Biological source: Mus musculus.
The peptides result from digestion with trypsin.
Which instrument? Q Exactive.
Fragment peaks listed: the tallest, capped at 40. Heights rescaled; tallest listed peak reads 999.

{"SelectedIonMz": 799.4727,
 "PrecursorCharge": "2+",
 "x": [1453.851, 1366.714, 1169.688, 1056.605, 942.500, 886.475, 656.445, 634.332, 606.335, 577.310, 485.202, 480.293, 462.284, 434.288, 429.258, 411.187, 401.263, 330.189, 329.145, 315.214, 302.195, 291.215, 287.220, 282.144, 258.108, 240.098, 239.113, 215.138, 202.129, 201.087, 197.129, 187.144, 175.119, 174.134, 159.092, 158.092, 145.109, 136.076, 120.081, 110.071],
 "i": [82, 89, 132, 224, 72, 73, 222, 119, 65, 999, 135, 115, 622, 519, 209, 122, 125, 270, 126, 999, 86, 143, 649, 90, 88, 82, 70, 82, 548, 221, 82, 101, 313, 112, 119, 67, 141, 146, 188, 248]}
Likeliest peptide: [iTRAQ4plex]-GQVLGEVDLVGIVR
How sure: good
Theoretical neutral mass: 1596.9321 Da | Error: -0.8 ppm | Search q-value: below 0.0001 | Protein match: Surfeit locus protein 1 (Surf1, P09925) | Location: 201-214 | Species: Mus musculus | Precursor neutral mass: 1596.931 Da | Order taken from the database: G5-D8, L9-V13
Matched peaks: 145.109 whole tag; 158.092 y1-NH3; 174.134 a1; 175.119 y1; 202.129 b1; 302.195 a2; 330.189 b2; 401.263 a3; 429.258 b3; 656.445 y6; 942.500 b8; 1056.605 y10; 1169.688 y11